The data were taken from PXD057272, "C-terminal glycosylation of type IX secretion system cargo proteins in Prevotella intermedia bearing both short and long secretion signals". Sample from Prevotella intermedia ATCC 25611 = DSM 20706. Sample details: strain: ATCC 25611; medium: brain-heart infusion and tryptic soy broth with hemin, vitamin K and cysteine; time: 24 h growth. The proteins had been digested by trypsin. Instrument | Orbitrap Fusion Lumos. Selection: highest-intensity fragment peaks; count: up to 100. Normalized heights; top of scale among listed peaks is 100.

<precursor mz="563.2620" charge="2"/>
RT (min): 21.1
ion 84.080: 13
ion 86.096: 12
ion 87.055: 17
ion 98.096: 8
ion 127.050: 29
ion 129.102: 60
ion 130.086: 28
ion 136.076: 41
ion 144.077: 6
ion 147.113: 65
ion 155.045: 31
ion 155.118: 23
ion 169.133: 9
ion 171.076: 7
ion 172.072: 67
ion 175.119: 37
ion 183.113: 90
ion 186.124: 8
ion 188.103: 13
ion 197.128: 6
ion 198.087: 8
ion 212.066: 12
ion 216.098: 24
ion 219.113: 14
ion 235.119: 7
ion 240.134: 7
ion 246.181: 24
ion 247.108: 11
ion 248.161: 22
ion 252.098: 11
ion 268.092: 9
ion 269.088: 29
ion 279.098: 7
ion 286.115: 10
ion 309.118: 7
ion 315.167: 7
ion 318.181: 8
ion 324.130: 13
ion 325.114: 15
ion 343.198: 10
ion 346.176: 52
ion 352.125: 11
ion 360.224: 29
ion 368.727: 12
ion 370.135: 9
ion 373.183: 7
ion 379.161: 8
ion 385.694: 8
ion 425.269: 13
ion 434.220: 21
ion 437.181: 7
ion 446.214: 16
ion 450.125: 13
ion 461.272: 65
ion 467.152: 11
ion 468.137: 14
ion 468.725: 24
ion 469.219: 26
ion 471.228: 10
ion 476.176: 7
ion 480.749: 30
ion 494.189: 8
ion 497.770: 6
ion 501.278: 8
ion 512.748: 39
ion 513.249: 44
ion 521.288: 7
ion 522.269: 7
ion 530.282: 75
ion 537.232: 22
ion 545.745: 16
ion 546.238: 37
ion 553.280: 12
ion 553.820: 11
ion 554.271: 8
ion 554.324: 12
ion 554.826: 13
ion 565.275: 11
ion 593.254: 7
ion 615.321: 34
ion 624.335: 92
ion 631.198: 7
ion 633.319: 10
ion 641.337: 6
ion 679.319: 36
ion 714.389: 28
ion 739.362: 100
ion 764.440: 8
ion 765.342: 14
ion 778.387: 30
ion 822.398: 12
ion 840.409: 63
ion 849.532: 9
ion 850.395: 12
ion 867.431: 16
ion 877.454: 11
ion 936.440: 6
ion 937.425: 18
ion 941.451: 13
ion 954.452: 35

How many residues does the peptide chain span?
Number of residues: 10.

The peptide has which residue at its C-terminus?
Lysine, symbol K.

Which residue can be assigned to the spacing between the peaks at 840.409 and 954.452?
Here the gap is 114.043, a match for asparagine (N) with its residue mass of 114.043.

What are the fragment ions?
y1 +K = 147.11 | y2 +V = 246.18 | y3 +N = 360.22 | y4 +T = 461.27 | y5 +Y = 624.34 | y6 +D = 739.36 | y7 +T = 840.41 | y8 +N = 954.45 | b2 +GN = 172.07 | b3 +N = 286.12 | y1-H2O = 129.10 | y1-NH3 = 130.09 | y3-NH3 = 343.20 | y7-H2O = 822.40 | y8-H2O = 936.44 | y8-NH3 = 937.43 | y8-H2O^2 = 468.73 | y8-NH3^2 = 469.22 | b2-NH3 = 155.05 | b3-NH3 = 269.09 | b4-NH3 = 370.14 | a2 = 144.08 | int TNV = 315.17 | int YTN = 379.16 | int NTDY = 494.19 | immonium K-NH3 = 84.08 | immonium N = 87.06 | immonium Y = 136.08

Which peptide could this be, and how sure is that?
GNNTDYTNVK
Match confidence: secure, 99%